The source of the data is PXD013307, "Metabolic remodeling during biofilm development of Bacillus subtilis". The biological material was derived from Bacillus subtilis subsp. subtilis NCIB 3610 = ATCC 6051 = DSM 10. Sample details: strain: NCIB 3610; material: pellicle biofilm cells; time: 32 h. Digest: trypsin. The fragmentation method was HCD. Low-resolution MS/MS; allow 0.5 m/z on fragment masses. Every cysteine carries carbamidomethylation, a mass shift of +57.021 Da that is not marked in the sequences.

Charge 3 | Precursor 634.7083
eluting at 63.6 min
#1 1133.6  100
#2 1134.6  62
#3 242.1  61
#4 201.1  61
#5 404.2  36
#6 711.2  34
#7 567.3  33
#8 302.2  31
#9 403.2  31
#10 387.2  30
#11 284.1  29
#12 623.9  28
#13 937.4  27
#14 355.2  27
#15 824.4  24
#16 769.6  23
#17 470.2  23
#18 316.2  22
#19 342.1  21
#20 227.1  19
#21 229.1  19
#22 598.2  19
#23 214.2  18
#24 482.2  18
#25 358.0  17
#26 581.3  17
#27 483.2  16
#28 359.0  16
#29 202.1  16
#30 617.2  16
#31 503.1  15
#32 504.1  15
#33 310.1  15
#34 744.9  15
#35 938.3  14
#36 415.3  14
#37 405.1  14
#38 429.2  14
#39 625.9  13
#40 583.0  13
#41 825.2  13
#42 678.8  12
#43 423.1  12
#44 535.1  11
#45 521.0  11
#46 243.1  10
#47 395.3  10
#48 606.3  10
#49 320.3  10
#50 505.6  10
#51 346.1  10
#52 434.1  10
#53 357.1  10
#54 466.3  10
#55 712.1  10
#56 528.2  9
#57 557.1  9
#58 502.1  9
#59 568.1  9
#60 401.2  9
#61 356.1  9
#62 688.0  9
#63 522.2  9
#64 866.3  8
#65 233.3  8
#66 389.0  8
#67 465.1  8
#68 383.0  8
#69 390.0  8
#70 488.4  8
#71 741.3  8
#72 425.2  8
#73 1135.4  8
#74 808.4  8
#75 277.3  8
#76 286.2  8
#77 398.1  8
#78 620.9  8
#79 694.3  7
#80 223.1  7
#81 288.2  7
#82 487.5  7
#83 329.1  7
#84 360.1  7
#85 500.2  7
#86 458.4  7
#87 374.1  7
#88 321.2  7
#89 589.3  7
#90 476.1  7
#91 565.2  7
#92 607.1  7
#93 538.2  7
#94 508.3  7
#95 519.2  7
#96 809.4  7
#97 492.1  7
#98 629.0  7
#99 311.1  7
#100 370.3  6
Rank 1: VSDILQLPVLLLDQHAK - about even; else VSDLLQLPVLLLDQHAK - about even
Observed mass: 1901.103 Da
Assignments (best match):
355.2 y3
242.1 y4²⁺
598.2 y5
711.2 y6
824.4 y7
1133.6 y10
567.3 y10²⁺
623.9 y11²⁺
688.0 y12²⁺
744.9 y13²⁺
302.2 b3
415.3 b4
528.2 b5
201.1 y2-NH3
581.3 y5-NH3
284.1 b3-H2O
387.2 a4
500.2 a5
356.1 y3 isotope
712.1 y6 isotope
825.2 y7 isotope
1134.6 y10 isotope